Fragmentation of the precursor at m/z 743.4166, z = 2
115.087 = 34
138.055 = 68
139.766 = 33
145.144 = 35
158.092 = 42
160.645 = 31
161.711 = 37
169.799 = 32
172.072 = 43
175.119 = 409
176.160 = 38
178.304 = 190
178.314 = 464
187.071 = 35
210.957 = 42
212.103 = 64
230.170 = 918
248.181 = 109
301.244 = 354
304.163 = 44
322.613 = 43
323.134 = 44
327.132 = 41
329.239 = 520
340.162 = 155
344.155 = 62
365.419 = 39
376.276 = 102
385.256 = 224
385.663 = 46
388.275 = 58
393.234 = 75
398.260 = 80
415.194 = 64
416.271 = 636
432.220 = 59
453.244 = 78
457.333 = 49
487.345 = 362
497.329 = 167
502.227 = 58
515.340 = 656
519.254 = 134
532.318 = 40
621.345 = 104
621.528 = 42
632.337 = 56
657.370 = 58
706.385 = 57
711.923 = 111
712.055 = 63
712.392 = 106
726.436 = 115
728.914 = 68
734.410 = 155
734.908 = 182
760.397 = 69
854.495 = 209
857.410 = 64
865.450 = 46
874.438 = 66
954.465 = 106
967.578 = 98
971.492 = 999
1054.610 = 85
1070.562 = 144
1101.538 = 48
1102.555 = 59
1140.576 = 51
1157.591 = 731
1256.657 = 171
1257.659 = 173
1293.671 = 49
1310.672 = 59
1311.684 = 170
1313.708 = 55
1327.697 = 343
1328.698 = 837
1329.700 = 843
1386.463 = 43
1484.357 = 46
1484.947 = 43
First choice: (tmt)-VSVPNQISAGER
Match probability: 99%
Other contenders: none in contention
Modifications: a TMT 6/10/11-plex tag on the N-terminus; Precursor mass error: +2.5 ppm; Share of listed intensity explained: 60%; Backbone bonds with an ion: 10 of 11; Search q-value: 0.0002; Order taken from the database: A9-G10
Peak labels:
y1-17	158.092
y1	175.119
int. GE	187.071
int. PN	212.103
cleaved tag	230.170
a1	301.244
y2	304.163
b1	329.239
int. PNQ	340.162
y3-17	344.155
a2	388.275
b2-18	398.260
y4-17	415.194
b2	416.271
y4	432.220
int. PNQI	453.244
a3	487.345
b3-18	497.329
y5-17	502.227
b3	515.340
y5	519.254
y6	632.337
b5	726.436
precursor-18^2	734.410
precursor-17^2	734.908
y7	760.397
b6	854.495
y8-17	857.410
y8	874.438
y9-17	954.465
b7	967.578
y9	971.492
b8	1054.610
y10	1070.562
y11-17	1140.576
y11	1157.591
Probably co-isolated: (tmt)-YVEPGPGGDPIR, charge 2, m/z 743.40; its peaks: y3 385.256, b3 621.345, y9 865.450, b9 1101.538, b11 1311.684

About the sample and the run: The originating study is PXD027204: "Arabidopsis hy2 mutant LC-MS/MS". In terms of species, the sample is from Arabidopsis thaliana. Peptides were generated by digestion with trypsin. Precursors were fragmented using HCD; instrument: Orbitrap Fusion Lumos.